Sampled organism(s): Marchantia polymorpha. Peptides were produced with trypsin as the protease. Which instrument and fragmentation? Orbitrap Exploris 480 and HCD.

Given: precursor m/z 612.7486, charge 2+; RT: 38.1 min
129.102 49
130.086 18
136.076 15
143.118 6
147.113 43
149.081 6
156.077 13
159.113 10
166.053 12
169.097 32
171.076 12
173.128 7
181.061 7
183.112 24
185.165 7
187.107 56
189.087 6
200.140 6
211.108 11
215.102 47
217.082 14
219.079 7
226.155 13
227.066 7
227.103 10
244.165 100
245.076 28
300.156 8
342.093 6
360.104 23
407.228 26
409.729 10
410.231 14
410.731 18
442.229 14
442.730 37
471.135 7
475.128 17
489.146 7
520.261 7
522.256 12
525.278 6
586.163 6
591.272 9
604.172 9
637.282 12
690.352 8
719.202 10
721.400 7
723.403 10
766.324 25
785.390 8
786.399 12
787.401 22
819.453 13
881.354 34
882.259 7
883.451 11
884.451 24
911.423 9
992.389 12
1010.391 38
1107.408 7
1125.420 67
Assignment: VDEDEDDYPK
Match probability: 0.99
PTMs: none
Calculated mass: 1223.4830 Da
Explained intensity: 59%
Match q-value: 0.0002
Neutral mass: 1223.483 Da
Ion assignments:
ion	m/z
y(1)-H2O	129.10
y(1)-NH3	130.09
Y immonium	136.08
y(1)	147.11
a(2)	187.11
b(2)	215.10
internal DE-CO	217.08
y(2)-H2O	226.16
internal DE-H2O	227.07
y(2)	244.17
internal DE	245.08
internal DED-H2O	342.09
internal DED	360.10
y(3)	407.23
internal DEDD	475.13
internal DEDE	489.15
y(4)	522.26
y(5)	637.28
y(6)	766.32
y(7)	881.35
y(8)-H2O	992.39
y(8)	1010.39
y(9)-H2O	1107.41
y(9)	1125.42